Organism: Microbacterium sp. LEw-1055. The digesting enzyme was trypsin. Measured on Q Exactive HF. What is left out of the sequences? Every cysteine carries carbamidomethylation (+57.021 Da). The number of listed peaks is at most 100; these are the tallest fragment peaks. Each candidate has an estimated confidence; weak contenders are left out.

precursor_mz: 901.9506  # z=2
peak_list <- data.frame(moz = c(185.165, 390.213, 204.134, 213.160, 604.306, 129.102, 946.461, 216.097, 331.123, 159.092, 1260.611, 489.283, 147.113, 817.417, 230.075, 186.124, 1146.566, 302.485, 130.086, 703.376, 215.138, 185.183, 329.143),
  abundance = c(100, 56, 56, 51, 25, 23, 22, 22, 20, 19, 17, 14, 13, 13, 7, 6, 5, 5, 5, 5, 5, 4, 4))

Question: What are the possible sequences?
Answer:
* VITNDGGSIENVDVWGK [high]

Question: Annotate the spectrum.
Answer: 129.102 is y1-H2O; 130.086 is y1-NH3; 147.113 is y1; 159.092 is Imm-W; 185.165 is a2; 186.124 is y2-H2O; 204.134 is y2; 213.160 is b2; 215.138 is int. IT; 216.097 is int. TN; 230.075 is int. ND; 329.143 is int. NVD; 331.123 is int. TND; 390.213 is y3; 489.283 is y4; 604.306 is y5; 703.376 is y6; 817.417 is y7; 946.461 is y8; 1146.566 is y10; 1260.611 is y12